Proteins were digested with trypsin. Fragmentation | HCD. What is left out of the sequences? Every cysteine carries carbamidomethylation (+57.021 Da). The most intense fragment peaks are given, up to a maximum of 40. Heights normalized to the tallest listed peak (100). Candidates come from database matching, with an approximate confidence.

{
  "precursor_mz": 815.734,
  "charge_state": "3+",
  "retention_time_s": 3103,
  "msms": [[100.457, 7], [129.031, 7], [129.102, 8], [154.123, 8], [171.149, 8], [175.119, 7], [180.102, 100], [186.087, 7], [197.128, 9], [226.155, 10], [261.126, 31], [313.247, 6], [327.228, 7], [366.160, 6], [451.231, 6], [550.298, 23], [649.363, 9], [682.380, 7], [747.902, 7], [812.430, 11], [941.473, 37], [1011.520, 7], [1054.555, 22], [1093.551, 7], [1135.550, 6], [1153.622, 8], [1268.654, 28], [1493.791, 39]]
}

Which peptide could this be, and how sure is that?
LM[Oxidation]YGQEDVPKDVLEYVVFER (fairly high)

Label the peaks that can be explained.
y1 (175.119) | internal-GQ (186.087) | b2-CH4SO (197.128) | internal-PK (226.155) | b2 (261.126) | y3 (451.231) | y4 (550.298) | y5 (649.363) | internal-PKDVLE (682.380) | y6 (812.430) | y7 (941.473) | y17++ (1011.520) | y8 (1054.555) | y9 (1153.622) | y10 (1268.654) | y12 (1493.791)

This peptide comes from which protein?
Large ribosomal subunit protein mL45 (Mrpl45, Q9D0Q7), residues 231 to 250.

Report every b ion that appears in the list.
b2.

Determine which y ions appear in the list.
y1, y3, y4, y5, y6, y7, y8, y9, y10, y12 and y17.